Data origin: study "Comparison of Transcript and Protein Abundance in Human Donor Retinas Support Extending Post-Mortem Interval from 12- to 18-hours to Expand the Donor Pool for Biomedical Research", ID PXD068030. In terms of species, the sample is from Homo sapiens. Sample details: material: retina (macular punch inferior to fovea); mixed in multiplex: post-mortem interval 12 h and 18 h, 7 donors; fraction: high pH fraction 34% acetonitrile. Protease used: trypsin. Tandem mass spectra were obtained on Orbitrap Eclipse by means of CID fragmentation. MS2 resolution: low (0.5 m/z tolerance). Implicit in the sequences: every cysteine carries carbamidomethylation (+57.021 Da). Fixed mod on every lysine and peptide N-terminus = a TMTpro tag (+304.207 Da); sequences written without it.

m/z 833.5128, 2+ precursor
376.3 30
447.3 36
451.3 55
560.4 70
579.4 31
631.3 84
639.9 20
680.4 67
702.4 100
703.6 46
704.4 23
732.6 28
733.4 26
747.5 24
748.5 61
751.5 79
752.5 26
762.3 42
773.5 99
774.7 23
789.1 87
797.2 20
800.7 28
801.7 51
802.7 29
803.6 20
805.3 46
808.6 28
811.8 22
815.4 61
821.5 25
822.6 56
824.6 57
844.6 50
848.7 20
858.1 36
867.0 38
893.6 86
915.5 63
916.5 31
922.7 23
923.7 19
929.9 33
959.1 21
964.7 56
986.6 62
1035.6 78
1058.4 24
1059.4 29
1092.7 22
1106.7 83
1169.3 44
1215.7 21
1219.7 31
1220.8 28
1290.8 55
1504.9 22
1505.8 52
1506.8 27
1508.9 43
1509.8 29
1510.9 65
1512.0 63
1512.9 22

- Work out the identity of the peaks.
  376.3 b(1)
447.3 b(2)
451.3 y(1)
560.4 b(3)
579.4 y(2)
631.3 b(4)
680.4 y(3)
702.4 b(5)
703.6 b(5) 13C
751.5 y(4)
752.5 y(4) 13C
773.5 b(6)
822.6 y(5)
824.6 precursor-H2O^2
844.6 b(7)
893.6 y(6)
915.5 b(8)
916.5 b(8) 13C
964.7 y(7)
986.6 b(9)
1035.6 y(8)
1106.7 y(9)
1215.7 b(11)
1219.7 y(10)
1220.8 y(10) 13C
1290.8 y(11)

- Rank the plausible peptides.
  AALAAAAAATQK
Estimated probability: 99%

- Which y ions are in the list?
  y1, y2, y3, y4, y5, y6, y7, y8, y9, y10 and y11.

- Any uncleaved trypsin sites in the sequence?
  The peptide contains none.